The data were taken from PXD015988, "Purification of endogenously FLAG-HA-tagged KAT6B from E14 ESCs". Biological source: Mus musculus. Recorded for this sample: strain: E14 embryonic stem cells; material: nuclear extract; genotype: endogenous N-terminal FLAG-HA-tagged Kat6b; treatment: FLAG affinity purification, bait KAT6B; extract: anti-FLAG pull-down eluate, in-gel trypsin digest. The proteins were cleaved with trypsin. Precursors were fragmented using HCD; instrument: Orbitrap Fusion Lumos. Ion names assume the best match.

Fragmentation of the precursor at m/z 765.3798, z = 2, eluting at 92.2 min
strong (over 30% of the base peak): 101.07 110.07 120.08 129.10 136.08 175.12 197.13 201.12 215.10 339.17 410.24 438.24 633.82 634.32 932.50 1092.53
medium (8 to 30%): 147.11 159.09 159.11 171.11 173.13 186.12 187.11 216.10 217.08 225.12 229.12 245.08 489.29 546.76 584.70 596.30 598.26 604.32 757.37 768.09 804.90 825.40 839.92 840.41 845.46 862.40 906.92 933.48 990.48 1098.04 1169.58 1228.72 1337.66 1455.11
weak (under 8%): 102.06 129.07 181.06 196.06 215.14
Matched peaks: 175.12 (y1) | 489.29 (y3) | 604.32 (y4) | 845.46 (y6) | 932.50 (y7) | 1092.53 (y8) | 546.76 (y8^2+) | 596.30 (y9^2+) | 225.12 (b2) | 339.17 (b3) | 438.24 (b4) | 598.26 (b5) | 197.13 (a2) | 410.24 (a4) | 101.07 (immonium Q) | 159.09 (immonium W)
Putative IDs: {"(pyro)-QINVC(cam)SQLDWKR": "confident"}
Precursor mass error: -0.4 ppm; Intensity explained: 42%; Bond coverage: 8 of 11; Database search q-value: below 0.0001; Source protein: Nuclear pore complex protein Nup98-Nup96 (Nup98, Q6PFD9); Protein positions: 1414-1425; Protein's organism: Mus musculus; Order not fixed by the main ion series: Q1-I2, Q7-L8, W10-K11